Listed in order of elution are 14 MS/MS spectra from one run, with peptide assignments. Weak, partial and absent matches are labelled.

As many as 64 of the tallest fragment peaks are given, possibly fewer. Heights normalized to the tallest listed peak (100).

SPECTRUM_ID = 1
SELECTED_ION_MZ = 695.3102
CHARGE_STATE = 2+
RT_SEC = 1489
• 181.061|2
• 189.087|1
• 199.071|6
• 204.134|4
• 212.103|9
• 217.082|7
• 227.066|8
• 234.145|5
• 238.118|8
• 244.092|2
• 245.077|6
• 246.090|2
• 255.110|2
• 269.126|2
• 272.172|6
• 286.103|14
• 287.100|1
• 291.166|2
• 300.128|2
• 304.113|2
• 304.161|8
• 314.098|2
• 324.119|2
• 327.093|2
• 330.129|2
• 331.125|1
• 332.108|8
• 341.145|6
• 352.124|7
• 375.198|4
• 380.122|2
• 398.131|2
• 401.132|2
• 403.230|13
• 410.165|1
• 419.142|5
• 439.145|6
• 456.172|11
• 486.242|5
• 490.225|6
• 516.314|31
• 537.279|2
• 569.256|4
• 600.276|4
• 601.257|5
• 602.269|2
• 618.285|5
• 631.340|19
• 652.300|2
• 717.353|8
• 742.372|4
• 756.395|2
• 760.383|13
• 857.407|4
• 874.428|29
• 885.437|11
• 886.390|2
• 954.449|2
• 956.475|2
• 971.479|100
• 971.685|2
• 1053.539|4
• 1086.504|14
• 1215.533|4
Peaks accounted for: 204.134 -> y(2)+ | 375.198 -> y(4)+ | 490.225 -> y(5)+ | 618.285 -> y(6)+ | 717.353 -> y(7)+ | 244.092 -> b(3)+ | 600.276 -> y(6)-H2O+ | 601.257 -> y(6)-NH3+ | 227.066 -> b(3)-NH3+ | 398.131 -> b(5)-H2O+
Assignment: AGN[Deamidated]GDAWVQDGNGK
Confidence: highly likely, 85%
Not ruled out: n/a
Precursor error: +7.3 ppm

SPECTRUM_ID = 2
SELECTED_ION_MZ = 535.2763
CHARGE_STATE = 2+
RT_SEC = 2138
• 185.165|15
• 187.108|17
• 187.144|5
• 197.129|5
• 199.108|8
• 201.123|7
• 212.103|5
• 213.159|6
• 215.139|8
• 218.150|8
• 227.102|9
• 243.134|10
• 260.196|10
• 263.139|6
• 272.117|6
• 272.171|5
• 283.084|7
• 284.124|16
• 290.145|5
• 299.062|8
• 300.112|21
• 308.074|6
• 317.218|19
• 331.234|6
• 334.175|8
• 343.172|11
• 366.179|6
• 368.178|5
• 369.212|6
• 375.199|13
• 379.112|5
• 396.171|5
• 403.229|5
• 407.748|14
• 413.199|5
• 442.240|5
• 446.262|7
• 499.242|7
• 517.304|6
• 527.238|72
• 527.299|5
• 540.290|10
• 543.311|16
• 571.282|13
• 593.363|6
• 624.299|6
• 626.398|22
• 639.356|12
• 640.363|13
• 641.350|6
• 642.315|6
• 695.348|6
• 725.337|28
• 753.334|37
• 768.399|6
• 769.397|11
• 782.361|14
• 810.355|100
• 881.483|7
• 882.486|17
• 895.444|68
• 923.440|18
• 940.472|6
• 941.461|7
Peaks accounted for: 260.196 -> y(2)+ | 317.218 -> y(3)+ | 446.262 -> y(4)+ | 543.311 -> y(5)+ | 300.112 -> b(2)+ | 413.199 -> b(3)+ | 527.238 -> b(4)+ | 753.334 -> b(6)+ | 810.355 -> b(7)+ | 923.440 -> b(8)+ | 283.084 -> b(2)-NH3+ | 396.171 -> b(3)-NH3+ | 272.117 -> a(2)+ | 499.242 -> a(4)+ | 725.337 -> a(6)+ | 782.361 -> a(7)+ | 895.444 -> a(8)+ | 199.108 -> int PE-CO | 212.103 -> int NP | 227.102 -> int PE | 284.124 -> int PEG
Assignment: C[Pyro-carbamidomethyl]RINPEGLK
Confidence: more likely than not, 75%
Not ruled out: n/a

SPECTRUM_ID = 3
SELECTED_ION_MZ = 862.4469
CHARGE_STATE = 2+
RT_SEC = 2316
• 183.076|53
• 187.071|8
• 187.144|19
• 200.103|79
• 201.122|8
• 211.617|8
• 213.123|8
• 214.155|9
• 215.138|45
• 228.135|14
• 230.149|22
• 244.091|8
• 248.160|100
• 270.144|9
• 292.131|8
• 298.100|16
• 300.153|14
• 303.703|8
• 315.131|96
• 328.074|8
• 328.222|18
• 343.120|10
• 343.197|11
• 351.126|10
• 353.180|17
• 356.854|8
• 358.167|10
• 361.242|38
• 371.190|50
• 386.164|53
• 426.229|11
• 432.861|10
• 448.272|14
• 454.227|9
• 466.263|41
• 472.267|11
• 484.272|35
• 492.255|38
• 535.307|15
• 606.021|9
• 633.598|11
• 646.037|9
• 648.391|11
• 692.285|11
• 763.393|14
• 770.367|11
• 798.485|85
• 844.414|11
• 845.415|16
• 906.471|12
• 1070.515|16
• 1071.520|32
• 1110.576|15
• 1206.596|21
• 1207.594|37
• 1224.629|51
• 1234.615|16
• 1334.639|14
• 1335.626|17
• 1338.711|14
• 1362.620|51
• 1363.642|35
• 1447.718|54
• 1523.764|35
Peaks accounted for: 248.160 -> y(2)+ | 361.242 -> y(3)+ | 1110.576 -> y(9)+ | 1224.629 -> y(10)+ | 1523.764 -> y(13)+ | 200.103 -> b(2)+ | 315.131 -> b(3)+ | 386.164 -> b(4)+ | 1070.515 -> b(10)+ | 1362.620 -> b(12)+ | 230.149 -> y(2)-H2O+ | 906.471 -> y(7)-H2O+ | 454.227 -> y(7)-NH3++ | 1206.596 -> y(10)-H2O+ | 1207.594 -> y(10)-NH3+ | 183.076 -> b(2)-NH3+ | 298.100 -> b(3)-NH3+ | 187.071 -> int DA | 187.144 -> int LT-CO | 215.138 -> int LT | 228.135 -> int LN | 244.091 -> int QD | 300.153 -> int DAL | 1071.520 -> b(10)+ isotope
Assignment: AQDALNSVRDYQ[Deamidated]LTK via the M+1 peak
Confidence: more likely than not, 80%
Not ruled out: n/a

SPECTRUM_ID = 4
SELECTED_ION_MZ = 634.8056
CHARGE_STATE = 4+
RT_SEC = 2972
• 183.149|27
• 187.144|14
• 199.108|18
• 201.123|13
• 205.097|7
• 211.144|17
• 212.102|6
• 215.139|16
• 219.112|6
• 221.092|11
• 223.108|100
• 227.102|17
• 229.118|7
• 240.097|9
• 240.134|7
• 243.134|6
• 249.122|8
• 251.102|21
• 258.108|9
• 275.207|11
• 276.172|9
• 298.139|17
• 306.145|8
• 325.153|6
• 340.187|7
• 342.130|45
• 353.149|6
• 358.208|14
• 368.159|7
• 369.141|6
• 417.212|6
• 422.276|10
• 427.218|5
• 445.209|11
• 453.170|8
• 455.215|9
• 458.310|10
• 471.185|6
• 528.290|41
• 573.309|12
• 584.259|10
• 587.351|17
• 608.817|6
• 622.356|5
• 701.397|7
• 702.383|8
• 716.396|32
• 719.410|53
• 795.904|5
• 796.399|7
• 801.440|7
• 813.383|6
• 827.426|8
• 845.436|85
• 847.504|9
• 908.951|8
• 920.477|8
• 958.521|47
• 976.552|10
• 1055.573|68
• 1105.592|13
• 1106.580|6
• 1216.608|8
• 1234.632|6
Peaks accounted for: 275.207 -> y(2)+ | 422.276 -> y(3)+ | 622.356 -> y(5)+ | 719.410 -> y(6)+ | 847.504 -> y(7)+ | 976.552 -> y(8)+ | 1105.592 -> y(9)+ | 795.904 -> y(13)++ | 908.951 -> y(15)++ | 251.102 -> b(2)+ | 471.185 -> b(4)+ | 701.397 -> y(6)-H2O+ | 702.383 -> y(6)-NH3+ | 608.817 -> y(10)-NH3++ | 223.108 -> a(2)+ | 298.139 -> int PAE | 306.145 -> int GFT | 342.130 -> int PED | 368.159 -> int YGF | 445.209 -> int PAEF | 455.215 -> int PEDL | 584.259 -> int PEDLE
Assignment: SYYGFTPEDLEQEEKPAEFKK via the M+1 peak
Confidence: almost certain, 98%
Not ruled out: n/a
Protein match: Dynein heavy chain (LMXM_28_0610, E9AZM2) | Organism: Leishmania mexicana

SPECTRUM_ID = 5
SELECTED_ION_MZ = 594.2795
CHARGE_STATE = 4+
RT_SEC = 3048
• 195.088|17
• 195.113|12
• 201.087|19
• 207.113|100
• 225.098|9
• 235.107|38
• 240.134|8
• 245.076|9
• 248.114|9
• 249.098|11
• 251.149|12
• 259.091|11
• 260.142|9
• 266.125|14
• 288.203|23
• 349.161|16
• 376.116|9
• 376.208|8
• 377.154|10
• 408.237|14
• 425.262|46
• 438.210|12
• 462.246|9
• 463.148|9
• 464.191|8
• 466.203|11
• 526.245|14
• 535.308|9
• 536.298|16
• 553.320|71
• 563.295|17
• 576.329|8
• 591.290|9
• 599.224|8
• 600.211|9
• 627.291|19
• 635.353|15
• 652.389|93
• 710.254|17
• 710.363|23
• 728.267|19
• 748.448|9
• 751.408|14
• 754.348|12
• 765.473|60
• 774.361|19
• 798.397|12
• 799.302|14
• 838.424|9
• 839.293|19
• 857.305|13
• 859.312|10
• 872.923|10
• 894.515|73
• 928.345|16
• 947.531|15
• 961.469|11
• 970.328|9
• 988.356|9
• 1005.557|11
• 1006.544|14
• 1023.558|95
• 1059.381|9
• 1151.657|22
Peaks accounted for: 288.203 -> y(2)+ | 425.262 -> y(3)+ | 553.320 -> y(4)+ | 652.389 -> y(5)+ | 765.473 -> y(6)+ | 894.515 -> y(7)+ | 1023.558 -> y(8)+ | 1151.657 -> y(9)+ | 576.329 -> y(9)++ | 872.923 -> y(14)++ | 235.107 -> b(2)+ | 408.237 -> y(3)-NH3+ | 535.308 -> y(4)-H2O+ | 536.298 -> y(4)-NH3+ | 748.448 -> y(6)-NH3+ | 207.113 -> a(2)+ | 195.088 -> int GH | 201.087 -> int AE | 225.098 -> int HS | 245.076 -> int DE | 251.149 -> int HL | 259.091 -> int EE | 260.142 -> int MK | 266.125 -> int QH | 376.116 -> int MDE | 463.148 -> int SMDE
Assignment: YAEAGHSMDEMKEEIVQHLR via the M+1 peak
Confidence: almost certain, 99%
Not ruled out: n/a
Protein match: Dynein heavy chain (LMXM_28_0610, E9AZM2) | Organism: Leishmania mexicana

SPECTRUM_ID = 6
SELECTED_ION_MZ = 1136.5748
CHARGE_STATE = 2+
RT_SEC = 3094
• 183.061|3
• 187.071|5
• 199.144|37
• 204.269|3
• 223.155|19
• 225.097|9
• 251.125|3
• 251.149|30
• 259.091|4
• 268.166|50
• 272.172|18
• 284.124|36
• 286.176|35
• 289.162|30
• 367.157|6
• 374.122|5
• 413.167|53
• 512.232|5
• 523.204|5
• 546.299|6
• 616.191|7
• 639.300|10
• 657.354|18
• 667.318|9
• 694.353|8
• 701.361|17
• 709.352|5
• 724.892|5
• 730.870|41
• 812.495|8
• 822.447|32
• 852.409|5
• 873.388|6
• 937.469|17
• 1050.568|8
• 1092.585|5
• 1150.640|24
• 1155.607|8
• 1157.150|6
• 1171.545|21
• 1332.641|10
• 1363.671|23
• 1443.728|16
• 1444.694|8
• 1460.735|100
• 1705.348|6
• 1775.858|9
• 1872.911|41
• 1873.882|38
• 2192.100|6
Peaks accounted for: 546.299 -> y(4)+ | 709.352 -> y(5)+ | 822.447 -> y(6)+ | 937.469 -> y(7)+ | 1050.568 -> y(8)+ | 1363.671 -> y(11)+ | 1460.735 -> y(12)+ | 730.870 -> y(12)++ | 1775.858 -> y(15)+ | 1872.911 -> y(16)+ | 199.144 -> b(2)+ | 286.176 -> b(3)+ | 1443.728 -> y(12)-NH3+ | 268.166 -> b(3)-H2O+ | 187.071 -> int GE | 259.091 -> int EE | 284.124 -> int PGE | 413.167 -> int PGEE | 639.300 -> int PPSELD
Assignment: VVSLPGEEPPSELDLYNERK via the M+1 peak
Confidence: almost certain, 99%
Not ruled out: n/a
Protein match: Coiled-coil domain-containing protein 135 (LMXM_05_1020, E9AKK8) | Organism: Leishmania mexicana

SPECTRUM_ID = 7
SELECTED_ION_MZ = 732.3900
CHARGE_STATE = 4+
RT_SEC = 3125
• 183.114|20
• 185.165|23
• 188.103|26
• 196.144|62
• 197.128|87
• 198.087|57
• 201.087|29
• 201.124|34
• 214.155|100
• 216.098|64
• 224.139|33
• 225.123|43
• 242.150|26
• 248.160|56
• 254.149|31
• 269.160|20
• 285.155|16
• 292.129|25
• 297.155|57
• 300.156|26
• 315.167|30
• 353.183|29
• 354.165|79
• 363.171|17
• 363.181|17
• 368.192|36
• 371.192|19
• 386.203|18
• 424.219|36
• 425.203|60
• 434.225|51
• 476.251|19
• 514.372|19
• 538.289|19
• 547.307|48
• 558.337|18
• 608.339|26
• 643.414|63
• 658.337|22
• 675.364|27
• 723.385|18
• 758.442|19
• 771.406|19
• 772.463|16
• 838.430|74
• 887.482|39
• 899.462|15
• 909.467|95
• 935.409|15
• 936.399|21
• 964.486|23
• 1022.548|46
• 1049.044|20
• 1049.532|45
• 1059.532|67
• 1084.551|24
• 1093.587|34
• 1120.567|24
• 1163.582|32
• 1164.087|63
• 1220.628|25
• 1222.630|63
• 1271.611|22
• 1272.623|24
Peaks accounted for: 514.372 -> y(4)+ | 643.414 -> y(5)+ | 758.442 -> y(6)+ | 887.482 -> y(7)+ | 1059.532 -> y(9)+ | 1271.611 -> y(11)+ | 1084.551 -> y(19)++ | 1163.582 -> y(21)++ | 285.155 -> b(3)+ | 386.203 -> b(4)+ | 368.192 -> b(4)-H2O+ | 1164.087 -> y(21)++ isotope | 1272.623 -> y(11)+ isotope
Assignment: AVNTVISAAGLNKQERPDGDEDELLLR via the M+3 peak
Confidence: more likely than not, 70%
Not ruled out: AVNTVISAAGLN[Deamidated]KQERPDGDEDELLLR via the M+2 peak - less likely, 15%
Deamidation and a 13C precursor both add about 1 Da.
Protein match: Dynein heavy chain (LMXM_28_0610, E9AZM2) | Organism: Leishmania mexicana

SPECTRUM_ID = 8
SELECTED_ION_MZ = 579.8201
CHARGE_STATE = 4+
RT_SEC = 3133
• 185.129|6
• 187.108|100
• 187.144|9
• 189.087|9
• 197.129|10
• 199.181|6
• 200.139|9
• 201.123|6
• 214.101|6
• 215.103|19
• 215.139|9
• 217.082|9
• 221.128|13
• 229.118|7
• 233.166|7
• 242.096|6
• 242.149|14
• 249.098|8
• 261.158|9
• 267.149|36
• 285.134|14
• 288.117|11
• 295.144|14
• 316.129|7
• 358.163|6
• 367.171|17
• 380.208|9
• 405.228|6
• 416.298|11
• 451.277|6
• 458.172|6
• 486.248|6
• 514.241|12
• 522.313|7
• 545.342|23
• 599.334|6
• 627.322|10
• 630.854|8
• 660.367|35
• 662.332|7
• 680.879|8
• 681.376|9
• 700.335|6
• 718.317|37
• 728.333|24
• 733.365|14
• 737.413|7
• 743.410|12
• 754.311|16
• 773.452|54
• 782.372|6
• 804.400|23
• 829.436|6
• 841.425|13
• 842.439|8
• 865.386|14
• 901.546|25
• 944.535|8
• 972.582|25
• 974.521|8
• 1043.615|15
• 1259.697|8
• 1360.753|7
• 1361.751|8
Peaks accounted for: 416.298 -> y(3)+ | 545.342 -> y(4)+ | 660.367 -> y(5)+ | 773.452 -> y(6)+ | 901.546 -> y(7)+ | 451.277 -> y(7)++ | 972.582 -> y(8)+ | 1043.615 -> y(9)+ | 522.313 -> y(9)++ | 1259.697 -> y(11)+ | 1360.753 -> y(12)+ | 680.879 -> y(12)++ | 737.413 -> y(13)++ | 215.103 -> b(2)+ | 728.333 -> b(6)+ | 841.425 -> b(7)+ | 200.139 -> y(3)-NH3++ | 187.108 -> a(2)+ | 187.144 -> int LT-CO | 189.087 -> int TS | 197.129 -> int LT-H2O | 201.123 -> int VT | 215.139 -> int LT | 217.082 -> int SE | 229.118 -> int LD | 233.166 -> int FI-CO | 261.158 -> int FI | 285.134 -> int HF | 288.117 -> int SEA | 358.163 -> int LDE | 367.171 -> int TQH | 514.241 -> int TQHF | 681.376 -> y(12)++ isotope | 1361.751 -> y(12)+ isotope
Assignment: DVTQHFILTSEAAKLDELKR via the M+2 peak
Confidence: almost certain, 99%
Not ruled out: n/a
Protein match: RNA helicase (LMXM_36_2130, E9ASZ0) | Organism: Leishmania mexicana

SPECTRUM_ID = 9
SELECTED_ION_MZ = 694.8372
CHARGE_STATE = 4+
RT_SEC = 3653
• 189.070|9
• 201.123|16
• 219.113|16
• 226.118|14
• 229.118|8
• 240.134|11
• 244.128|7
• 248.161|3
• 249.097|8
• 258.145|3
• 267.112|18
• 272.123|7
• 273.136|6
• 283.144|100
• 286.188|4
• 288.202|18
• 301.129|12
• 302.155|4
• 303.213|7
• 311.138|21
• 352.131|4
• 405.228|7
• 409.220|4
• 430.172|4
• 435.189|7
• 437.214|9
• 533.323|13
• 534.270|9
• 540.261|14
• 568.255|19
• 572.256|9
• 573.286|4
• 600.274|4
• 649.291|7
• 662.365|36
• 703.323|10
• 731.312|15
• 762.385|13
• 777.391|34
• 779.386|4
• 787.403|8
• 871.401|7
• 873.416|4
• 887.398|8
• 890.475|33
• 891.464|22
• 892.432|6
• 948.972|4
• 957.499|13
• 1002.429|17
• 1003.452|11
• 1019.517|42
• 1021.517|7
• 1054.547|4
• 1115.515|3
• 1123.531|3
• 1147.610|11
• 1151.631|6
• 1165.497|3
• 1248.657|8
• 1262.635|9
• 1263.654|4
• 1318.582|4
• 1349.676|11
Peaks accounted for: 303.213 -> y(2)+ | 533.323 -> y(4)+ | 662.365 -> y(5)+ | 777.391 -> y(6)+ | 890.475 -> y(7)+ | 1019.517 -> y(8)+ | 1147.610 -> y(9)+ | 1262.635 -> y(10)+ | 1349.676 -> y(11)+ | 948.972 -> y(16)++ | 311.138 -> b(2)+ | 286.188 -> y(2)-NH3+ | 283.144 -> a(2)+ | 189.070 -> int MG | 201.123 -> int LS | 229.118 -> int DL | 240.134 -> int KE-H2O | 244.128 -> int DK | 258.145 -> int KE | 272.123 -> int GVD | 273.136 -> int HY-CO | 301.129 -> int HY | 302.155 -> int MGL | 352.131 -> int YMG | 430.172 -> int EHY | 435.189 -> int YGVD | 437.214 -> int GLEH
Assignment: FYMGLEHYGVDLSDKELDEMVRK via the M+2 peak
Confidence: almost certain, 99%
Not ruled out: n/a
Protein match: EF-hand domain-containing protein (LMXM_36_3620, E9ATE1) | Organism: Leishmania mexicana

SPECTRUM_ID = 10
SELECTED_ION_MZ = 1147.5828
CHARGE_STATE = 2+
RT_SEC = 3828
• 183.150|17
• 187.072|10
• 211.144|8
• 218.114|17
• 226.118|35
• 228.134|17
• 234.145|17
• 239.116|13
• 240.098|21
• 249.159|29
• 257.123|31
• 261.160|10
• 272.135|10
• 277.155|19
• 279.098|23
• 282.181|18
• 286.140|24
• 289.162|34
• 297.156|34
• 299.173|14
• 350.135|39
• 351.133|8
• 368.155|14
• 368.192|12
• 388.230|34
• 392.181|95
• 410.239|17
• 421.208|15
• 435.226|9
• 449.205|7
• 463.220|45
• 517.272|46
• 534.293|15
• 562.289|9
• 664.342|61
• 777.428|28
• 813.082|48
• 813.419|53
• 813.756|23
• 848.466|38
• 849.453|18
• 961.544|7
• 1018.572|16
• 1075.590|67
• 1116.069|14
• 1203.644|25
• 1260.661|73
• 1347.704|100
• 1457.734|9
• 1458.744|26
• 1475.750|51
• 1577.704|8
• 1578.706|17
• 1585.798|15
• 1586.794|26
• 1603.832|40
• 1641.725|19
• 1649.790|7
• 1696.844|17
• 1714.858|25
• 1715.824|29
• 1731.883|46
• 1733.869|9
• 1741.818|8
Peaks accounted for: 289.162 -> y(2)+ | 388.230 -> y(3)+ | 517.272 -> y(4)+ | 664.342 -> y(5)+ | 777.428 -> y(6)+ | 848.466 -> y(7)+ | 961.544 -> y(8)+ | 1018.572 -> y(9)+ | 1075.590 -> y(10)+ | 1203.644 -> y(12)+ | 1260.661 -> y(13)+ | 1347.704 -> y(14)+ | 1475.750 -> y(15)+ | 1603.832 -> y(16)+ | 1731.883 -> y(17)+ | 277.155 -> b(2)+ | 392.181 -> b(3)+ | 463.220 -> b(4)+ | 562.289 -> b(5)+ | 272.135 -> y(2)-NH3+ | 1457.734 -> y(15)-H2O+ | 1458.744 -> y(15)-NH3+ | 1585.798 -> y(16)-H2O+ | 1586.794 -> y(16)-NH3+ | 1714.858 -> y(17)-NH3+ | 249.159 -> a(2)+ | 435.226 -> a(4)+ | 534.293 -> a(5)+ | 187.072 -> int DA | 228.134 -> int VQ | 257.123 -> int QQ | 261.160 -> int IF | 279.098 -> int YD | 286.140 -> int DAV | 299.173 -> int AVQ | 350.135 -> int YDA | 449.205 -> int YDAV
Assignment: LYDAVQQQSGGAGGLAIFEVNR via the M+1 peak
Confidence: almost certain, 99%
Not ruled out: n/a
Protein match: Uncharacterized protein (LMXM_30_1000, E9B1P7) | Organism: Leishmania mexicana

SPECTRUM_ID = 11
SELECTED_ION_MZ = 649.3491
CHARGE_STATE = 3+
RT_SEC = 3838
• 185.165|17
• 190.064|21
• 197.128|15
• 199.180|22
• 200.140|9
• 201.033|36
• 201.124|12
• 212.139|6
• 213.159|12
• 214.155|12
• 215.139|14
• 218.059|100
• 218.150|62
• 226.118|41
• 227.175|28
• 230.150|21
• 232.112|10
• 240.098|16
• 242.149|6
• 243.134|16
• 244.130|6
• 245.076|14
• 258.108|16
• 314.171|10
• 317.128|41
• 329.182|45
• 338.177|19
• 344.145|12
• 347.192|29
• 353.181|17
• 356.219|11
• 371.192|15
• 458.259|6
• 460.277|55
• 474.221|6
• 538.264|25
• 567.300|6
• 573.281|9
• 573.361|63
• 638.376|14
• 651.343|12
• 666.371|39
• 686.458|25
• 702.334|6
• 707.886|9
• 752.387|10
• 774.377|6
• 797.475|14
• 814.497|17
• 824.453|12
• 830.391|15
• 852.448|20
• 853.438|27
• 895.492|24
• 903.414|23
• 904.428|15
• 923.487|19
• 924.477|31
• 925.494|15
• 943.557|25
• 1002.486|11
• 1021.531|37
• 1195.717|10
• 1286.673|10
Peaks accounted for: 218.150 -> y(2)+ | 347.192 -> y(3)+ | 460.277 -> y(4)+ | 573.361 -> y(5)+ | 686.458 -> y(6)+ | 814.497 -> y(7)+ | 943.557 -> y(8)+ | 1286.673 -> y(11)+ | 707.886 -> y(12)++ | 218.059 -> b(2)+ | 317.128 -> b(3)+ | 774.377 -> b(7)+ | 903.414 -> b(8)+ | 1002.486 -> b(9)+ | 200.140 -> y(2)-H2O+ | 201.124 -> y(2)-NH3+ | 329.182 -> y(3)-H2O+ | 797.475 -> y(7)-NH3+ | 190.064 -> a(2)+ | 185.165 -> int VL-CO | 197.128 -> int LT-H2O | 199.180 -> int IL-CO | 212.139 -> int TK-H2O | 213.159 -> int VL | 214.155 -> int QI-CO | 215.139 -> int LT | 227.175 -> int IL | 230.150 -> int TK | 240.098 -> int EQ-H2O | 242.149 -> int QI | 243.134 -> int LE | 244.130 -> int KD | 245.076 -> int DE | 258.108 -> int EQ | 314.171 -> int LEA | 344.145 -> int DEV | 353.181 -> int EQI-H2O | 356.219 -> int LLE | 371.192 -> int EQI | 458.259 -> int LTKD | 474.221 -> int TKDE
Assignment: GC[Carbamidomethyl]VLTKDEVEQILLEAK via the M+1 peak
Confidence: almost certain, 99%
Not ruled out: n/a
Protein match: Flagellar attachment zone protein (LMXM_33_0690, E9B4N8) | Organism: Leishmania mexicana

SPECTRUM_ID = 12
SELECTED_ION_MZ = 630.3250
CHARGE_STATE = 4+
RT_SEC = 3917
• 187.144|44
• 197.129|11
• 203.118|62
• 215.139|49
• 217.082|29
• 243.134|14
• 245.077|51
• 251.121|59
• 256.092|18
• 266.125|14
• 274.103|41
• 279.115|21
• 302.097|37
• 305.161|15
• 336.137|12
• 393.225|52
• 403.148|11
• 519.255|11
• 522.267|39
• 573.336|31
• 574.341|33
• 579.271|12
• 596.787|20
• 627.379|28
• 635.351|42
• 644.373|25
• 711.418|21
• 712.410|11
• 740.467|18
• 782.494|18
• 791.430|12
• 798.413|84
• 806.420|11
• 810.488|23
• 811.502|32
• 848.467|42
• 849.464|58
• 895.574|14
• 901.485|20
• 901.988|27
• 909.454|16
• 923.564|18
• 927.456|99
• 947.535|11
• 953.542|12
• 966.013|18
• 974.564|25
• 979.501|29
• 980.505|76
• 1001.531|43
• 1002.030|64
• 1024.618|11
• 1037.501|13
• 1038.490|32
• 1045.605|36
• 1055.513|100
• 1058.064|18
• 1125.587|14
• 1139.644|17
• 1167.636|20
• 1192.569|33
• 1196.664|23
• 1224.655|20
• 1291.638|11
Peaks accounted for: 393.225 -> y(3)+ | 522.267 -> y(4)+ | 635.351 -> y(5)+ | 798.413 -> y(6)+ | 927.456 -> y(7)+ | 1055.513 -> y(8)+ | 1192.569 -> y(9)+ | 596.787 -> y(9)++ | 1291.638 -> y(10)+ | 901.485 -> y(14)++ | 966.013 -> y(15)++ | 1001.531 -> y(16)++ | 1058.064 -> y(17)++ | 274.103 -> b(3)+ | 403.148 -> b(4)+ | 305.161 -> y(2)-NH3+ | 909.454 -> y(7)-H2O+ | 1037.501 -> y(8)-H2O+ | 1038.490 -> y(8)-NH3+ | 519.255 -> y(8)-H2O++ | 256.092 -> b(3)-H2O+ | 302.097 -> int GDE | 901.988 -> y(14)++ isotope | 1002.030 -> y(16)++ isotope
Assignment: TGDELAELRLQVHQEYLEAFR via the M+1 peak
Confidence: almost certain, 99%
Not ruled out: n/a
Protein match: Paraflagellar rod protein 2C (LMXM_16_1430, E9AQV6) | Organism: Leishmania mexicana

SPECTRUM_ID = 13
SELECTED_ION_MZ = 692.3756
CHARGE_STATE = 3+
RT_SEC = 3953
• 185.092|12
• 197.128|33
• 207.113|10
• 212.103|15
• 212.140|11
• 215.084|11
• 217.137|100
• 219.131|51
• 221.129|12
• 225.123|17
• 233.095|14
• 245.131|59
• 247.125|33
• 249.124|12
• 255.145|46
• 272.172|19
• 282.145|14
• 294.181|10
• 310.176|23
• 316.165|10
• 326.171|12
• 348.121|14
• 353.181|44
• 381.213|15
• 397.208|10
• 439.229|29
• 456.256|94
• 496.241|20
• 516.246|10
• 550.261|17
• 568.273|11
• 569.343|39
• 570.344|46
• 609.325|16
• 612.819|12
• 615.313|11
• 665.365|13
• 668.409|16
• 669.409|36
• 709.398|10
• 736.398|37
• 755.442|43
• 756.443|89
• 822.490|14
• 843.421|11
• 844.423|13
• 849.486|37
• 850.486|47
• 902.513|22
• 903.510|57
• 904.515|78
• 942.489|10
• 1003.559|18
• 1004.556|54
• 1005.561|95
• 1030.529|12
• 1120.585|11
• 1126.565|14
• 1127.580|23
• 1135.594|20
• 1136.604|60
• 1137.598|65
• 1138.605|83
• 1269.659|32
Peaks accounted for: 310.176 -> y(2)+ | 381.213 -> y(3)+ | 496.241 -> y(4)+ | 609.325 -> y(5)+ | 942.489 -> y(8)+ | 1126.565 -> y(10)+ | 219.131 -> b(4)++ | 665.365 -> b(6)+ | 736.398 -> b(7)+ | 849.486 -> b(8)+ | 850.486 -> b(8)+ isotope
Assignment: KPNPLDALPPSSFVLDAYK via the M+3 peak
Confidence: highly likely, 90%
Not ruled out: n/a
Protein match: Elongation factor-1 gamma (LMXM_09_0970, E9AMU9) | Organism: Leishmania mexicana

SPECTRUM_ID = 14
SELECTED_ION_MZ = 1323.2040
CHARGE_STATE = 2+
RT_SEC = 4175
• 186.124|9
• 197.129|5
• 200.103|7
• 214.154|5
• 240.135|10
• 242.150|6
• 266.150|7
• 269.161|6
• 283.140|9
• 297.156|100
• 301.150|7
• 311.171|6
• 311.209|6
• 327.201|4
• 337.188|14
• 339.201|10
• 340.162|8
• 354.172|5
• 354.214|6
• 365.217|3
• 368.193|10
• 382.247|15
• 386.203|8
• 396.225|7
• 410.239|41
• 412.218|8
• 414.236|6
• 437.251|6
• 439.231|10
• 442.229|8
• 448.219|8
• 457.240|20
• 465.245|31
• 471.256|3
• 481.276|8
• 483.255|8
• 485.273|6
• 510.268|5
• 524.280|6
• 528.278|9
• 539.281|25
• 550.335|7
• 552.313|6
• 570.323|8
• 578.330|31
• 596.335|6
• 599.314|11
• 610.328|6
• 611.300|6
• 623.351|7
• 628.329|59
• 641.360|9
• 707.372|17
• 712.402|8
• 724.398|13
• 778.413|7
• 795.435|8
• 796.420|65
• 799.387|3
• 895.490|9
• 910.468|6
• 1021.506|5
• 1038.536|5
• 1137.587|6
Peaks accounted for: 628.329 -> y(6)+ | 796.420 -> y(8)+ | 895.490 -> y(9)+ | 386.203 -> b(5)+ | 457.240 -> b(6)+ | 570.323 -> b(7)+ | 641.360 -> b(8)+ | 712.402 -> b(9)+ | 442.229 -> y(4)-H2O+ | 611.300 -> y(6)-NH3+ | 778.413 -> y(8)-H2O+ | 297.156 -> b(4)-H2O+ | 368.193 -> b(5)-H2O+ | 439.231 -> b(6)-H2O+ | 552.313 -> b(7)-H2O+ | 623.351 -> b(8)-H2O+ | 197.129 -> int VP | 200.103 -> int AQ | 214.154 -> int QI-CO | 240.135 -> int AAP | 242.150 -> int QI | 266.150 -> int PAP | 301.150 -> int SAAA | 311.171 -> int AAPA | 327.201 -> int AAAI | 337.188 -> int PAPA | 339.201 -> int PAAV | 365.217 -> int VPAP | 410.239 -> int PAQI | 414.236 -> int VSLN | 465.245 -> int PAPAQ | 539.281 -> int PAQIE | 578.330 -> int PAPAQI
Assignment: GVSAAAIAAPAAVSLNAADGAVPAPAQIEA via the M+1 peak
Confidence: highly likely, 85%
Not ruled out: n/a
Protein match: Paraflagellar rod component (LMXM_09_1320, E9AMY4) | Organism: Leishmania mexicana

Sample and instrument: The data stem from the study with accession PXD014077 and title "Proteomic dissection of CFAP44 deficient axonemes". Organism: Leishmania mexicana MHOM/GT/2001/U1103. Promastigotes extracted with 1% octylglucoside, then 1M NaCl; flagellar skeletons purified by sucrose gradient centrifugation; FASP tryptic digestion; LC-MS/MS on Q Exactive; label-free quantitation (SINQ). Experimental condition: strain: MHOM/GT/2001/U1103 Cas9 T7; material: flagellar skeletons (axonemes) of promastigotes; genotype: parental (Cas9 T7); extract: detergent- and salt-insoluble flagellar skeleton fraction. The digestion used trypsin. Tandem mass spectra were obtained on Q Exactive by means of HCD fragmentation.